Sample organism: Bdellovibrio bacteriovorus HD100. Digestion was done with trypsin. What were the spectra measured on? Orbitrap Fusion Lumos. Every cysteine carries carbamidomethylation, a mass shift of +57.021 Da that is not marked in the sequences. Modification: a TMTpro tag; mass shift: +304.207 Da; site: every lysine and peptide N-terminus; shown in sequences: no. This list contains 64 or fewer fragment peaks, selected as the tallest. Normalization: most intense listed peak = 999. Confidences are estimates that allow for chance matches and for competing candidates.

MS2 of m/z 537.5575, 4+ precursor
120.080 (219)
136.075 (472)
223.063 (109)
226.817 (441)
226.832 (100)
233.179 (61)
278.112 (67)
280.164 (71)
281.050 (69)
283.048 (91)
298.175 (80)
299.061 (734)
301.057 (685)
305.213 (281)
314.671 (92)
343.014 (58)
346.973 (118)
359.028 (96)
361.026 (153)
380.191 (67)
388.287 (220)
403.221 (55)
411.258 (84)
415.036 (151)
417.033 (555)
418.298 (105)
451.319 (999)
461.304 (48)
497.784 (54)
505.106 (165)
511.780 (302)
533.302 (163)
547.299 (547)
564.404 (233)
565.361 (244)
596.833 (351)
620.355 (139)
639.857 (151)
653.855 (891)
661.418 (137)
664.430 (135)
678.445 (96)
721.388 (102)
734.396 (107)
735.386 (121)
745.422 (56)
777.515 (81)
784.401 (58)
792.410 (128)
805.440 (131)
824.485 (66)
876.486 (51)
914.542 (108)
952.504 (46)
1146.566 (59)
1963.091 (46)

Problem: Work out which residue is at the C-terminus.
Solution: K, that is, lysine.

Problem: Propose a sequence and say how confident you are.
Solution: LGDRFEAVNYNLK - secure, 99%

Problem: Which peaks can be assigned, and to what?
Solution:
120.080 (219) [Imm-F]
136.075 (472) [Imm-Y]
223.063 (109) [?]
226.817 (441) [?]
226.832 (100) [?]
233.179 (61) [?]
278.112 (67) [int NY]
280.164 (71) [?]
281.050 (69) [?]
283.048 (91) [?]
298.175 (80) [?]
299.061 (734) [?]
301.057 (685) [?]
305.213 (281) [intact tag]
314.671 (92) [?]
343.014 (58) [?]
346.973 (118) [?]
359.028 (96) [?]
361.026 (153) [?]
380.191 (67) [?]
388.287 (220) [?]
403.221 (55) [?]
411.258 (84) [?]
415.036 (151) [?]
417.033 (555) [?]
418.298 (105) [b_1]
451.319 (999) [y_1]
461.304 (48) [?]
497.784 (54) [?]
505.106 (165) [?]
511.780 (302) [b_6^2+]
533.302 (163) [precursor-NH3^4+]
547.299 (547) [b_7^2+]
564.404 (233) [y_2]
565.361 (244) [?]
596.833 (351) [b_8^2+]
620.355 (139) [?]
639.857 (151) [?]
653.855 (891) [b_9^2+]
661.418 (137) [y_3-NH3]
664.430 (135) [?]
678.445 (96) [y_3]
721.388 (102) [?]
734.396 (107) [?]
735.386 (121) [b_10^2+]
745.422 (56) [?]
777.515 (81) [?]
784.401 (58) [?]
792.410 (128) [b_11^2+]
805.440 (131) [?]
824.485 (66) [y_4-NH3]
876.486 (51) [b_5-NH3]
914.542 (108) [?]
952.504 (46) [?]
1146.566 (59) [?]
1963.091 (46) [?]